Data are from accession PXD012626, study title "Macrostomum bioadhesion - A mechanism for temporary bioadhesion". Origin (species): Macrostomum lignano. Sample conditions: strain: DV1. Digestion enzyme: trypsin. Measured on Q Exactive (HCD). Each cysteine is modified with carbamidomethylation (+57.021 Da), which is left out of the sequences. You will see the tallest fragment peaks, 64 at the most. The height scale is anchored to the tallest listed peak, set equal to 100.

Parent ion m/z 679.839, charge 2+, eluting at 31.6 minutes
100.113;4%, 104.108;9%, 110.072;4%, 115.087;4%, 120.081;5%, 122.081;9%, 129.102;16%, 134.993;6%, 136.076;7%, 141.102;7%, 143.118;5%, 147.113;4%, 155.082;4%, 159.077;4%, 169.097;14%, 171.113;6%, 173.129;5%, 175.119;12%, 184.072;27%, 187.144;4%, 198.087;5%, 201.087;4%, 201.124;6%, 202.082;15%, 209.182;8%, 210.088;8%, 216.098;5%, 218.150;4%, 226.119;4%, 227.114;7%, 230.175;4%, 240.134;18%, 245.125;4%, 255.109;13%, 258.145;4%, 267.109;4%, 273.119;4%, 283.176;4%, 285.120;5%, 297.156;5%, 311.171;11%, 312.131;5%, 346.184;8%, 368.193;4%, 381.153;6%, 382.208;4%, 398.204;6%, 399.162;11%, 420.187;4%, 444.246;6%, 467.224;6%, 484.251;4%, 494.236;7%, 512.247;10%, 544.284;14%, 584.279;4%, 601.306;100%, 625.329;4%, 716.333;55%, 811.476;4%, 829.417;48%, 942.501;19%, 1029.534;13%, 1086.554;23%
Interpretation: GGSAGSLLDGPTGGGR
Estimated probability: 0.99
Mods: none; Elemental formula: C54H91N19O22; Explained intensity: 66%; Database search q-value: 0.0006; From protein: Uncharacterized protein (BOX15_Mlig018922g1, A0A267ELY3); Organism: Macrostomum lignano; Measured neutral mass: 1357.663 Da; Order taken from the database: G1-S3, P11-T12
Annotated peaks: {"y7": 601.306, "y8": 716.333, "y9": 829.417, "b3-H2O": 184.072, "y12": 1086.554, "y10": 942.501, "GSL-H2O internal": 240.134, "b3": 202.082, "y6": 544.284, "b4-H2O": 255.109, "y11": 1029.534, "y1": 175.119, "b6-H2O": 399.162, "b7-H2O": 512.247, "y4": 346.184, "SL internal": 201.124, "GSA internal": 216.098, "b5-H2O": 312.131, "SL-CO internal": 173.129, "GSA-H2O internal": 198.087, "b4": 273.119, "a4": 245.125, "GSL internal": 258.145, "b8-H2O": 625.329, "SA internal": 159.077, "y7-NH3": 584.279, "GP internal": 155.082}